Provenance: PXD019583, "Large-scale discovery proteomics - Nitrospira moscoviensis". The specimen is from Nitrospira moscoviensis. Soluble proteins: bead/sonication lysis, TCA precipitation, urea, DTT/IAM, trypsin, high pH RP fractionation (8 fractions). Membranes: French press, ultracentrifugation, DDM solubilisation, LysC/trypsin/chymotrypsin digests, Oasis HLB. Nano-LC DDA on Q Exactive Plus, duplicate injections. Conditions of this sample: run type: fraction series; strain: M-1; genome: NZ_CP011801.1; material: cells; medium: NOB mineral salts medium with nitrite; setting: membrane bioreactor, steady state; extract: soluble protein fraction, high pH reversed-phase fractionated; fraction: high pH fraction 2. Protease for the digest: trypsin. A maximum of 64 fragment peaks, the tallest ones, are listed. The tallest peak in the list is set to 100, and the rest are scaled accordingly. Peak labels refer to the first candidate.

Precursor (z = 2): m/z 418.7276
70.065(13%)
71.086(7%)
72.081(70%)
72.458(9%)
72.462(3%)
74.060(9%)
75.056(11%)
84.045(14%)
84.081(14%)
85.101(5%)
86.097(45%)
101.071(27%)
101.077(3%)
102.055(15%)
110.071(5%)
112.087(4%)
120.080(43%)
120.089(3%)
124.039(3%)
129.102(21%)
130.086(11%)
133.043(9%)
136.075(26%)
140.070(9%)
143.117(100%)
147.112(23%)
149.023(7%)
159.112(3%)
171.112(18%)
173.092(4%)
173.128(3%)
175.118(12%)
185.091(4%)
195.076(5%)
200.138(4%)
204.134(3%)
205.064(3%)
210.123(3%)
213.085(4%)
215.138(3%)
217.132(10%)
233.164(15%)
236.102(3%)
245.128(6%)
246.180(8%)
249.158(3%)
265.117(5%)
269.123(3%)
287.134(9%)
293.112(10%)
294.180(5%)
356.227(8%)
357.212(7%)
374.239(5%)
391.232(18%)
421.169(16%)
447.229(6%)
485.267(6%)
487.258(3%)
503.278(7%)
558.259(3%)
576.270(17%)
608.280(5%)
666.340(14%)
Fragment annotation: 147.112 -> y1 +K | 246.180 -> y2 +V | 374.239 -> y3 +Q | 503.278 -> y4 +E | 666.340 -> y5 +Y | 171.112 -> b2 +AV | 129.102 -> y1-H2O | 130.086 -> y1-NH3 | 356.227 -> y3-H2O | 357.212 -> y3-NH3 | 485.267 -> y4-H2O | 143.117 -> a2 | 421.169 -> YEQ internal | 72.081 -> imm V | 84.045 -> imm E-H2O | 84.081 -> imm K-NH3 | 101.071 -> imm Q | 102.055 -> imm E | 136.075 -> imm Y
Peptide call: AVYEQVK (confidence 99%)
PTMs: none; Formula: C38H61N9O12; Error: -4.0 ppm; Explained intensity: 53%; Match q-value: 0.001; Protein: DUF255 domain-containing protein (NITMOv2_2100, A0A0K2GD45); Location: 1213-1219; Protein's organism: Nitrospira moscoviensis; Order taken from the database: A1-V2